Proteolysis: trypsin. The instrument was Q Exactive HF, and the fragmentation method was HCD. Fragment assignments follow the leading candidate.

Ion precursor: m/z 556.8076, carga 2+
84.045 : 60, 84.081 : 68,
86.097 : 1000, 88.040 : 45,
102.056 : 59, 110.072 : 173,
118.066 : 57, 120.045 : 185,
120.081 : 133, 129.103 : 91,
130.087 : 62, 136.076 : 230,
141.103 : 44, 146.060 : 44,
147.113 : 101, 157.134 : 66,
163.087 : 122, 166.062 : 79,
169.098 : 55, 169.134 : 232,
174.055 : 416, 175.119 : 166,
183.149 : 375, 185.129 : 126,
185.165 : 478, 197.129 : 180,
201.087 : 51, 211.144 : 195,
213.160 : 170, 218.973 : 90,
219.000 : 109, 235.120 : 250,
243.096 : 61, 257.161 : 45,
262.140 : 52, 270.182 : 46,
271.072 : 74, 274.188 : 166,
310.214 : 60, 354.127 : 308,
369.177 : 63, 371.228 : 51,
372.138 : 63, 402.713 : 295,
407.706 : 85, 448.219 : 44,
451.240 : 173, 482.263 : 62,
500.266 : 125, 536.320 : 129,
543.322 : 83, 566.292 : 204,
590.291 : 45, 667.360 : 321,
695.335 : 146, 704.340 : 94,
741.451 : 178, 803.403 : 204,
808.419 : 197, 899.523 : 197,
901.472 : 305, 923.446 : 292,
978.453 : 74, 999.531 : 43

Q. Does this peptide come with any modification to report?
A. No reportable modification.

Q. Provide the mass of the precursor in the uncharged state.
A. Multiplying (m/z − 1.00728) by 2 gives a neutral mass of 1111.601 Da.

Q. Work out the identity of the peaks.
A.
| m/z | ion |
|---|---|
| 147.11 | y1 +K |
| 262.14 | y2 +D |
| 448.22 | y3 +W |
| 590.29 | y5 +AA |
| 704.34 | y6 +N |
| 803.40 | y7 +V |
| 999.53 | y9 +PV |
| 500.27 | y9^2+ |
| 211.14 | b2 +LP |
| 310.21 | b3 +V |
| 129.10 | y1-H2O |
| 130.09 | y1-NH3 |
| 183.15 | a2 |
| 84.08 | K-NH3 immonium |
| 86.10 | L/I immonium |
| 88.04 | D immonium |

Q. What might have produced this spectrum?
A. LPVVNAAWDK - secure, 99%

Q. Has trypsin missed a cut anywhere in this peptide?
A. None present.